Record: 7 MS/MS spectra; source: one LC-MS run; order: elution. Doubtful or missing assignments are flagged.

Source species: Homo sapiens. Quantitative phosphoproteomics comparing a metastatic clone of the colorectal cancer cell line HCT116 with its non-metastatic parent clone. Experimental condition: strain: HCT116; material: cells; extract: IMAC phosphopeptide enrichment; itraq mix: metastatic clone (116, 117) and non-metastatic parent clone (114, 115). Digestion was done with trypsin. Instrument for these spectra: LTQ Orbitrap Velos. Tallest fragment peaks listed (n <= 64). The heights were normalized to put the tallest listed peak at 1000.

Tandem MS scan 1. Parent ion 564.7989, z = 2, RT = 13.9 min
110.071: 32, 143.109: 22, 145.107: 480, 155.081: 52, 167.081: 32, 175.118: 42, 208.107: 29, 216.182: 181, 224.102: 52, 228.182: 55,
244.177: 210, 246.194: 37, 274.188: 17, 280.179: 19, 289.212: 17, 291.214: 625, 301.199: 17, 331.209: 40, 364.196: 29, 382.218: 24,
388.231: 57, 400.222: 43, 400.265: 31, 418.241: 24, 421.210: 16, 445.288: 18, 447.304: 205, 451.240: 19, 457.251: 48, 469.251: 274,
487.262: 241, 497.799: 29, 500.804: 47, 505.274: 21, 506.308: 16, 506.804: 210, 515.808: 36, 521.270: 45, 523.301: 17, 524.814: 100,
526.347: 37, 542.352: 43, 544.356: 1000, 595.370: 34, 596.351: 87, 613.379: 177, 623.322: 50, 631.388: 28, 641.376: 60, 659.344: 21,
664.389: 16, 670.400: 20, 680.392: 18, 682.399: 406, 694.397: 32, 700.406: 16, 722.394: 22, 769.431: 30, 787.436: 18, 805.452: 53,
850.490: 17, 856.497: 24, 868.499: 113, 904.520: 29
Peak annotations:
291.214,y1+
447.304,y3+
544.356,y4+
244.177,b1+
331.209,b2+
418.241,b3+
274.188,y1-NH3+
526.347,y4-H2O+
613.379,y5-H3PO4+
700.406,y6-H3PO4+
787.436,y7-H3PO4+
487.262,b4-H3PO4+
216.182,a1+
515.808,prec-H3PO4++
155.081,int. PG
145.107,intact tag
Best hit: (+144.10)-VSSS(+79.97)PGVK(+144.10), probability 0.90; else (+144.10)-VSS(+79.97)SPGVK(+144.10), probability 0.10
Protein: ETS-related transcription factor Elf-1 (ELF1, P32519)

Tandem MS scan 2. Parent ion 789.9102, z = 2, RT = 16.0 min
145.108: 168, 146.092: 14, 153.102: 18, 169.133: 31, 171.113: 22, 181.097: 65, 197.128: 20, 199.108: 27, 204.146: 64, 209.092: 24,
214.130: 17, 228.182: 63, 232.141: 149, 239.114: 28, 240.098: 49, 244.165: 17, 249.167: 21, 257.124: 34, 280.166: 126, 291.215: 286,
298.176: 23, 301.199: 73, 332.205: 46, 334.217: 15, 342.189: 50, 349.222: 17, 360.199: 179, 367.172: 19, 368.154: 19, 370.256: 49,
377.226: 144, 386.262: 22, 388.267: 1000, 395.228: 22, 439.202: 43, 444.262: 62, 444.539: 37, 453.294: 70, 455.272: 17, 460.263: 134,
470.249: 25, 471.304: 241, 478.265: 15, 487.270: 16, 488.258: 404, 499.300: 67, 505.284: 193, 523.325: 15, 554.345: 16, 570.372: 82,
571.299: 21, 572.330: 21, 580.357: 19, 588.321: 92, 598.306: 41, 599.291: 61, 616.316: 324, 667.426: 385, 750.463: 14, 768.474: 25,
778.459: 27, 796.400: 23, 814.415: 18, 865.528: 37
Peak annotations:
291.215,y1+
388.267,y2+
232.141,b1+
360.199,b2+
488.258,b3+
616.316,b4+
814.415,b6+
370.256,y2-H2O+
471.304,y3-H3PO4+
570.372,y4-H3PO4+
667.426,y5-H3PO4+
334.217,y5-H3PO4++
768.474,y6-H3PO4+
865.528,y7-H3PO4+
342.189,b2-H2O+
470.249,b3-H2O+
598.306,b4-H2O+
599.291,b4-NH3+
796.400,b6-H2O+
204.146,a1+
332.205,a2+
460.263,a3+
588.321,a4+
169.133,int. PV-CO
171.113,int. PT-CO
181.097,int. PT-H2O
197.128,int. PV
199.108,int. PT
257.124,int. QQ
280.166,int. TPV-H2O
298.176,int. TPV
395.228,int. PTPV
145.108,intact tag
Best hit: (+144.10)-SQQQPTPVT(+79.97)PK(+144.10), probability 0.99
Protein: Histone acetyltransferase KAT7 (KAT7, O95251)

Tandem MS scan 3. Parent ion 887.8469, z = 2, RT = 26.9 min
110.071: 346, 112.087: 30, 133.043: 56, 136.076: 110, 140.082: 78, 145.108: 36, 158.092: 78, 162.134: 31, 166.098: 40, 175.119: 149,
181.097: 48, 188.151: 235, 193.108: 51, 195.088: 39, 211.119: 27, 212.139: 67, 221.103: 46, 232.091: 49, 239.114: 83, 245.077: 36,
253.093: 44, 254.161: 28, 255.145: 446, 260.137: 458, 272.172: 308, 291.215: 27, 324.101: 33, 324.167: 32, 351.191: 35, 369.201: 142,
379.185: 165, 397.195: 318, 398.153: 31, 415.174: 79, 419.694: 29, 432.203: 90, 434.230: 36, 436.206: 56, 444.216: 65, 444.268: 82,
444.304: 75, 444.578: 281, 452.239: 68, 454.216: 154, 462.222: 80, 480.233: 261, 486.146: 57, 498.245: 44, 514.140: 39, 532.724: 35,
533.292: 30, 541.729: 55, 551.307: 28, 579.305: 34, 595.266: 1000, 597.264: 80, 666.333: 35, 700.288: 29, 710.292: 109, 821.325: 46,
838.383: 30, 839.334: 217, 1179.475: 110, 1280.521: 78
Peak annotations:
175.119,y1+
272.172,y2+
432.203,y3+
595.266,y4+
710.292,y5+
839.334,y6+
260.137,b1+
397.195,b2+
498.245,b3+
821.325,b6+
158.092,y1-NH3+
254.161,y2-H2O+
255.145,y2-NH3+
415.174,y3-NH3+
1179.475,y10-H3PO4+
1280.521,y11-H3PO4+
379.185,b2-H2O+
480.233,b3-H2O+
579.305,b4-H2O+
666.333,b5-H3PO4+
838.383,b7-H3PO4+
419.694,b7-H3PO4++
541.729,b9-H3PO4++
369.201,a2+
211.119,int. HT-CO
221.103,int. HT-H2O
239.114,int. HT
245.077,int. DE
324.101,int. YC(+57.02)
110.071,immonium H
112.087,immonium R-NH3
133.043,immonium C(cam)
136.076,immonium Y
145.108,intact tag
Best hit: (+144.10)-DHTVS(+79.97)GDEDYC(+57.02)PR, probability 0.95
Protein: Tyrosine-protein kinase BAZ1B (BAZ1B, Q9UIG0)

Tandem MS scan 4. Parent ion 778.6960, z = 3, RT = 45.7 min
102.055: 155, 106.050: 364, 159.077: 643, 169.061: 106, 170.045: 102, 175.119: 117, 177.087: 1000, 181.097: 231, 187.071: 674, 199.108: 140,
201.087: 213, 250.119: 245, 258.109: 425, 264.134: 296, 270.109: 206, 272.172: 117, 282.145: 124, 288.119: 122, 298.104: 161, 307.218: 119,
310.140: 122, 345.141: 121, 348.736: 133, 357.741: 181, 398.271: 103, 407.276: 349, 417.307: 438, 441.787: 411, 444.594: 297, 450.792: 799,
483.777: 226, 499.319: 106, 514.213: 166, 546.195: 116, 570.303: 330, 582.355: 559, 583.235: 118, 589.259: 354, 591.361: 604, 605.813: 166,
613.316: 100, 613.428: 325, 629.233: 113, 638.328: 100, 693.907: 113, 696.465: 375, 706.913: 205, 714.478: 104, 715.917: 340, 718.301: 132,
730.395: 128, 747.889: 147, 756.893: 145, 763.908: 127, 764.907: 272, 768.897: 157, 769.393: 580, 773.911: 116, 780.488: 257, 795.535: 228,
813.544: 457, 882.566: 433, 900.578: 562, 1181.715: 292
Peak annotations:
106.050,y1+
177.087,y2+
417.307,b1+
613.428,b3+
307.218,b3++
714.478,b4+
357.741,b4++
813.544,b5+
407.276,b5++
900.578,b6+
450.792,b6++
499.319,b7++
159.077,y2-H2O+
288.119,y3-H2O+
345.141,y4-H2O+
696.465,b4-H2O+
348.736,b4-H2O++
795.535,b5-H2O+
398.271,b5-H2O++
882.566,b6-H2O+
441.787,b6-H2O++
1181.715,b9-H3PO4+
591.361,b9-H3PO4++
730.395,b11-H2O++
773.911,b12-H3PO4++
169.061,int. EG-H2O
181.097,int. PT-H2O
187.071,int. EG
199.108,int. PT
201.087,int. EA
258.109,int. GEA
514.213,int. PTEGE
102.055,immonium E
Best hit: (+144.10)-K(+144.10)PVTVSPTT(+79.97)PTS(+79.97)PTEGEAS, probability 0.40; else (+144.10)-K(+144.10)PVTVSPTT(+79.97)PT(+79.97)SPTEGEAS, probability 0.40; else (+144.10)-K(+144.10)PVTVSPT(+79.97)TPTS(+79.97)PTEGEAS, probability 0.10; else (+144.10)-K(+144.10)PVTVSPT(+79.97)TPT(+79.97)SPTEGEAS, probability 0.05
Protein: Cytoplasmic dynein 1 light intermediate chain 1 (DYNC1LI1, Q9Y6G9)

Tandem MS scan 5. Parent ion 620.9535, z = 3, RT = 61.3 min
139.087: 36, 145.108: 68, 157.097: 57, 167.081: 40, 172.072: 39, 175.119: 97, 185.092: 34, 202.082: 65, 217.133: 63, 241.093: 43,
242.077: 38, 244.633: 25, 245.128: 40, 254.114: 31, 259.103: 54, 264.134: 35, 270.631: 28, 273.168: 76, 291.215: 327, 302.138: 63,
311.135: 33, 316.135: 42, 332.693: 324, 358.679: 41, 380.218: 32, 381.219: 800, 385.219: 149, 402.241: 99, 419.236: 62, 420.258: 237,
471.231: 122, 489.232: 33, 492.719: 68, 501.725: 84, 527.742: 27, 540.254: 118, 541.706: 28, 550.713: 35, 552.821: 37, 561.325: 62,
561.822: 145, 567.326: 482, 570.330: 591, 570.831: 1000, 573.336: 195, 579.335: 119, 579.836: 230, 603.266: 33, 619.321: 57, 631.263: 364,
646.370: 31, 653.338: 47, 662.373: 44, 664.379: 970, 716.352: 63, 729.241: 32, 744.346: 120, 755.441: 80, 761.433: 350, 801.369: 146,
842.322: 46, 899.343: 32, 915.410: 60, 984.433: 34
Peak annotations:
291.215,y1+
420.258,y2+
567.326,y3+
664.379,y4+
332.693,y4++
761.433,y5+
381.219,y5++
273.168,b1+
729.241,b4+
842.322,b5+
899.343,b6+
402.241,y2-H2O+
646.370,y4-H2O+
471.231,b3-H3PO4+
631.263,b4-H3PO4+
744.346,b5-H3PO4+
801.369,b6-H3PO4+
915.410,b7-H3PO4+
157.097,int. SP-CO
167.081,int. SP-H2O
172.072,int. GN
185.092,int. SP
202.082,int. NS
217.133,int. PF-CO
241.093,int. GNS-H2O
245.128,int. PF
259.103,int. GNS
145.108,intact tag
Best hit: (+144.10)-QES(+79.97)C(+57.02)LGNSPPFEK(+144.10), probability 0.99
Protein: Poly(ADP-ribose) glycohydrolase (PARG, Q86W56)

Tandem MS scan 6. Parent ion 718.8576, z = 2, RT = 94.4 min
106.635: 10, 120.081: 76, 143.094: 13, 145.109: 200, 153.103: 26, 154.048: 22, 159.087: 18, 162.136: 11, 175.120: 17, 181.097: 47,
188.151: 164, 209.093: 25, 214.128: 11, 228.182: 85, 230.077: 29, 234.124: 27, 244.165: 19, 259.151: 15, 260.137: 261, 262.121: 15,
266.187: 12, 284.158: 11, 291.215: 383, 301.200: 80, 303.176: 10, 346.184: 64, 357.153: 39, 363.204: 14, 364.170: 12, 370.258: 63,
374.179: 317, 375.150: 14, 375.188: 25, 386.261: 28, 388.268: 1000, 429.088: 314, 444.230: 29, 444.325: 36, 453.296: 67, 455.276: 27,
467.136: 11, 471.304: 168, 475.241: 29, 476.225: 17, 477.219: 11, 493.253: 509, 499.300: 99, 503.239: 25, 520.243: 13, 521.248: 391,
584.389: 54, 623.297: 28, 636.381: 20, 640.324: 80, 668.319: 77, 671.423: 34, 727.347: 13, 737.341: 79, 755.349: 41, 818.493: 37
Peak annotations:
291.215,y1+
388.268,y2+
260.137,b1+
374.179,b2+
521.248,b3+
668.319,b4+
755.349,b5+
370.258,y2-H2O+
471.304,y3-H3PO4+
584.389,y4-H3PO4+
671.423,y5-H3PO4+
818.493,y6-H3PO4+
357.153,b2-NH3+
503.239,b3-H2O+
737.341,b5-H2O+
346.184,a2+
493.253,a3+
640.324,a4+
727.347,a5+
234.124,int. NF-CO
262.121,int. NF
120.081,immonium F
145.109,intact tag
375.188,b2+ isotope
Best hit: (+144.10)-DNFFSLT(+79.97)PK(+144.10), probability 0.99
Protein: Shugoshin 2 (SGO2, Q562F6)

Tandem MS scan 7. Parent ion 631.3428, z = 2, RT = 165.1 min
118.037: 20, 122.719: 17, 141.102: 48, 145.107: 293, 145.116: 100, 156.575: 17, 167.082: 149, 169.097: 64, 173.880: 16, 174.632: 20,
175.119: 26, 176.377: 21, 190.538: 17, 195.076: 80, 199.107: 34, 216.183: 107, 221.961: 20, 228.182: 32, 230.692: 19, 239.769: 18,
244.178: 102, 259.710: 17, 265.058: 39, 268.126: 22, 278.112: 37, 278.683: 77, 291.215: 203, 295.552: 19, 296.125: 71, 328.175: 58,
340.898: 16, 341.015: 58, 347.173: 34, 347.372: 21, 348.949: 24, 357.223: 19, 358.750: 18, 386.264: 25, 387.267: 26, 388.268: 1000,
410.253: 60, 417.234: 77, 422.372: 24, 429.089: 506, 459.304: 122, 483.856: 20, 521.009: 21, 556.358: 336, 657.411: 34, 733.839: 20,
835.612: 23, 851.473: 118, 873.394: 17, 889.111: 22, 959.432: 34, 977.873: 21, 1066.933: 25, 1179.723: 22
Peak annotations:
291.215,y1+
388.268,y2+
459.304,y3+
556.358,y4+
278.683,y4++
657.411,y5+
244.178,b1+
410.253,b3-H3PO4+
216.183,a1+
141.102,int. PA-CO
169.097,int. PA
199.107,int. PT
265.058,int. PS(+79.97)
145.107,intact tag
Best hit: (+144.10)-VPS(+79.97)PTPAPK(+144.10), probability 0.98
Protein: Serine/arginine repetitive matrix protein 2 (SRRM2, Q9UQ35)